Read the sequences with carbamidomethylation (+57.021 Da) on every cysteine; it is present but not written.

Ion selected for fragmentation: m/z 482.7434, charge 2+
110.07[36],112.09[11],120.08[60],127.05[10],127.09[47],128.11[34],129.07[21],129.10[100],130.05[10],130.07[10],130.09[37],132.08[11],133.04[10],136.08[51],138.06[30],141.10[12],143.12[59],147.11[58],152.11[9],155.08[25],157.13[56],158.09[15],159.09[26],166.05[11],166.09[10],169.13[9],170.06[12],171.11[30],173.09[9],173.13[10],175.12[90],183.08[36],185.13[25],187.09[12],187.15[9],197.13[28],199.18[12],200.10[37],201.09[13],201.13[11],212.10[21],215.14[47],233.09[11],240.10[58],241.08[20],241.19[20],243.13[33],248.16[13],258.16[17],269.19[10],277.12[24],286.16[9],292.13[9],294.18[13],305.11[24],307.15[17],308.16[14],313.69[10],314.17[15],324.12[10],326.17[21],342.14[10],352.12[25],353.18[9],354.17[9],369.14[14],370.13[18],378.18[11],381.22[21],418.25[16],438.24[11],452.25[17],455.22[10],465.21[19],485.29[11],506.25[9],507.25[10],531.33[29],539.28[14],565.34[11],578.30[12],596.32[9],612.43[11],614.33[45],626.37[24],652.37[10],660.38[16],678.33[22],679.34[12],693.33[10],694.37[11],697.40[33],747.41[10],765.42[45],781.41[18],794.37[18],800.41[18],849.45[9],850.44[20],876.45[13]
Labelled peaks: 129.10 (y1-H2O) | 130.09 (y1-NH3) | 133.04 (immonium C(cam)) | 143.12 (a2) | 147.11 (y1) | 171.11 (b2) | 307.15 (y2) | 378.18 (y3) | 465.21 (y4) | 578.30 (y5) | 693.33 (y6) | 794.37 (y7)
Top candidate: GLTDLSACK
Estimated confidence: 90%
Modified residues: only the fixed ones
Calculated mass: 963.4695 Da
Explained intensity: 18%
Species: Homo sapiens
Order not fixed by the main ion series: G1-L2

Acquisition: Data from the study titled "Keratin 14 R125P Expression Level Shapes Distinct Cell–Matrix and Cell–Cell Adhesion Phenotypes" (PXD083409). Material from Homo sapiens was analysed. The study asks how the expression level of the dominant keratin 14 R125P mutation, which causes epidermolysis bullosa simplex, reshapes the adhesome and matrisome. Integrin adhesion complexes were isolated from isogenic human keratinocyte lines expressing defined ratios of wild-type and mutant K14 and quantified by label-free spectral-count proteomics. Recorded for this sample: material: integrin adhesion complexes from keratinocytes; time: 72 h culture; extract: DTBP-crosslinked integrin adhesion complex isolation, in-gel trypsin digestion. Proteins were proteolysed with trypsin. Measured on Q Exactive HF.